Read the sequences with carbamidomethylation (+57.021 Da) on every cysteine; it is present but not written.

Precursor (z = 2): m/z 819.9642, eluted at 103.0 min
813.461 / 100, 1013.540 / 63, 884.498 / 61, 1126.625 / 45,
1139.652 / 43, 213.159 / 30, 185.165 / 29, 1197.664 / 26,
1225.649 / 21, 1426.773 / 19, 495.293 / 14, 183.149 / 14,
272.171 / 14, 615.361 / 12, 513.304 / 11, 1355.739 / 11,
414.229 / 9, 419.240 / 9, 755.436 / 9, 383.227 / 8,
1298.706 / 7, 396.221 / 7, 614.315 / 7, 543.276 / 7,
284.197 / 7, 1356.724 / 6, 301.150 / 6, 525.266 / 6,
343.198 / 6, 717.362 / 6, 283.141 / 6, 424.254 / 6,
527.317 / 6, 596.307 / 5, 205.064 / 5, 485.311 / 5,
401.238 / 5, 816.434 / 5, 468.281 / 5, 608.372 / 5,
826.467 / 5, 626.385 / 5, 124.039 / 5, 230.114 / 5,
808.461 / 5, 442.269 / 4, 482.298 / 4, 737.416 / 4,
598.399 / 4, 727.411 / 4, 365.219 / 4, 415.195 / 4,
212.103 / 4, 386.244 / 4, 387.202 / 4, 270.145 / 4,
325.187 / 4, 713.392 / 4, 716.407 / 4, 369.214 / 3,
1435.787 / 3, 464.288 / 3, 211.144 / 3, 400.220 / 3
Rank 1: LVAGTALEAPTPVFPR (confident, 99%)
Elemental formula: C76H123N19O21; Error: -0.1 ppm; Explained intensity: 70%; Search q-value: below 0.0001; Measured neutral mass: 1637.914 Da; Residues whose order the peaks leave open: L1-V2, P12-V13, P15-R16
What each peak is:
- 813.461: y7
- 1013.540: y9
- 884.498: y8
- 1126.625: y10
- 213.159: b2
- 185.165: a2
- 1197.664: y11
- 1426.773: y14
- 495.293: b6-H2O
- 272.171: y2
- 615.361: y5
- 513.304: b6
- 1355.739: y13
- 419.240: y3
- 755.436: b8
- 1298.706: y12
- 284.197: b3
- 301.150: internal AGTA
- 343.198: internal GTAL
- 424.254: b5-H2O
- 485.311: a6
- 608.372: b7-H2O
- 826.467: b9
- 626.385: b7
- 230.114: internal AGT
- 808.461: b9-H2O
- 442.269: b5
- 737.416: b8-H2O
- 212.103: internal AGT-H2O
- 270.145: internal APT
- 716.407: y6

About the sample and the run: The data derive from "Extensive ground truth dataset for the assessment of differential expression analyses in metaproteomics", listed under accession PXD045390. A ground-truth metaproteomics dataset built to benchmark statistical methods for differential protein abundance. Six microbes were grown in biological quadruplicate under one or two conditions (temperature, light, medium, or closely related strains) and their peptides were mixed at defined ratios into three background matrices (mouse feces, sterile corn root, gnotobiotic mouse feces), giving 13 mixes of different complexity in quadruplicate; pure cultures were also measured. Cleavage enzyme: trypsin. Instrument: Orbitrap Exploris 480 (fragmentation by HCD).